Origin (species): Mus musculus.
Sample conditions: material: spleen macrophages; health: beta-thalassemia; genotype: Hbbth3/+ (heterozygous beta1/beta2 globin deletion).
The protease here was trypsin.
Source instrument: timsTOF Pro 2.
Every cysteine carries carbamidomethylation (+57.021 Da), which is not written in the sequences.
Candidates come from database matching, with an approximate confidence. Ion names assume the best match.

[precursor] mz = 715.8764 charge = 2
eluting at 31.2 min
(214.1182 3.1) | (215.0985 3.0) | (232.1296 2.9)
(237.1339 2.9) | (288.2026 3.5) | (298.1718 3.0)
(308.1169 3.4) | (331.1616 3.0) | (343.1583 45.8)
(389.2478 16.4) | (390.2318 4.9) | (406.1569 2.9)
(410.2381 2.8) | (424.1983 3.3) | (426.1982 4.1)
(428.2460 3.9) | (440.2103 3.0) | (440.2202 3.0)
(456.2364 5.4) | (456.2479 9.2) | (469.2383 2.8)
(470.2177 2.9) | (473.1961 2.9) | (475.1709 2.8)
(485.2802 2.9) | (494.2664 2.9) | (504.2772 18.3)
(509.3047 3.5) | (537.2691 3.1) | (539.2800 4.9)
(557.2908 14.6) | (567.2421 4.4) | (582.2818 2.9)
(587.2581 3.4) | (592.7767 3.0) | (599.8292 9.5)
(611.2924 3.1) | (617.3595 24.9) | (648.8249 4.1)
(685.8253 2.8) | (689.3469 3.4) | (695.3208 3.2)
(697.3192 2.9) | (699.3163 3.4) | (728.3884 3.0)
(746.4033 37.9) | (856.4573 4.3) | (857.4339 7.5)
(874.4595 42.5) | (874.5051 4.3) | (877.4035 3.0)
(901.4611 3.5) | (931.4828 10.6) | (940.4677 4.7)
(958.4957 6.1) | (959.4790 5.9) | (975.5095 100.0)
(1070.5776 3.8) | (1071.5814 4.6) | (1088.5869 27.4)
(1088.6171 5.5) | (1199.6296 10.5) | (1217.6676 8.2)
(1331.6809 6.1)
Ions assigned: [(288.2026, "y2"), (389.2478, "y3"), (504.2772, "y4"), (617.3595, "y5"), (746.4033, "y6"), (874.4595, "y7"), (975.5095, "y8"), (1088.5869, "y9"), (1331.6809, "y11"), (215.0985, "b2"), (343.1583, "b3"), (456.2479, "b4"), (557.2908, "b5"), (728.3884, "y6-H2O"), (856.4573, "y7-H2O"), (857.4339, "y7-NH3"), (958.4957, "y8-NH3"), (1070.5776, "y9-H2O"), (1071.5814, "y9-NH3"), (1199.6296, "y10-NH3"), (599.8292, "y10-H2O++"), (539.2800, "b5-H2O"), (428.2460, "a4")]
Top candidate: VDQLTQELDTLR
Certainty: very strong, 99%
Lower-ranked matches: nothing close
Modifications: none; Chemical formula: C60H103N17O23; Calculated monoisotopic mass: 1429.7413 Da; Error: -2.1 ppm; Share of listed intensity explained: 73%; Bonds covered: 10 of 11; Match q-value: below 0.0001; Protein's organism: Mus musculus